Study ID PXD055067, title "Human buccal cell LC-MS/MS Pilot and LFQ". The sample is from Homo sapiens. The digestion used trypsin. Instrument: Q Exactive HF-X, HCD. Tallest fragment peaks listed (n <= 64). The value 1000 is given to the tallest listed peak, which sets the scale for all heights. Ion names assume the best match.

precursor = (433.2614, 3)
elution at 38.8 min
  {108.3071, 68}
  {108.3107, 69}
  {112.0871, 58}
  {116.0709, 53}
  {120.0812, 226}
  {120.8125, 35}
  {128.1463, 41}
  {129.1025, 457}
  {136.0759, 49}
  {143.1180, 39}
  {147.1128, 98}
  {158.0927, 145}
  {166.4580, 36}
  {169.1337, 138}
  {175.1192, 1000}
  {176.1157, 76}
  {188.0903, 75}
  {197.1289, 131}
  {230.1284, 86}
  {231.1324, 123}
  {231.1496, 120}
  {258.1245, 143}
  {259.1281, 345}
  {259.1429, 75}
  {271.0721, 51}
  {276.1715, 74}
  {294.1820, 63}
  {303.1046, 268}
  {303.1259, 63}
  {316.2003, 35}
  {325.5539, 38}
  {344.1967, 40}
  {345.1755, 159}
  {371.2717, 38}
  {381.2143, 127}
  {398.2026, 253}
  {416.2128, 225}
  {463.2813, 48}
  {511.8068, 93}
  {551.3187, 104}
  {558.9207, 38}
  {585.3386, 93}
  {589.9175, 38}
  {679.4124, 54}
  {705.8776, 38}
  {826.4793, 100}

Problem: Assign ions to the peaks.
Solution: y1-H2O 129.1025, immonium F 120.0812, y3 381.2143, y5 551.3187, y7 826.4793, y1 147.1128, y10²⁺ 585.3386, y9²⁺ 511.8068, b2-NH3 259.1429, b2 276.1715, y2 294.1820, y6 679.4124, y8²⁺ 463.2813, internal FPV 344.1967

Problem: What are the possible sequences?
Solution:
* KFPVFKAVSFK (confidence 0.99)

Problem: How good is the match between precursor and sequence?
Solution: Since the calculated m/z is 433.2604, the error works out to +2.3 ppm.

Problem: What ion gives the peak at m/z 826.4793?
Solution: That's y7 at m/z 826.4793, in other words the last 7 residues (FKAVSFK), charge 1+.

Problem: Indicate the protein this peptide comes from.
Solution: Cystatin-B (CSTB, P04080), residues 34 to 44.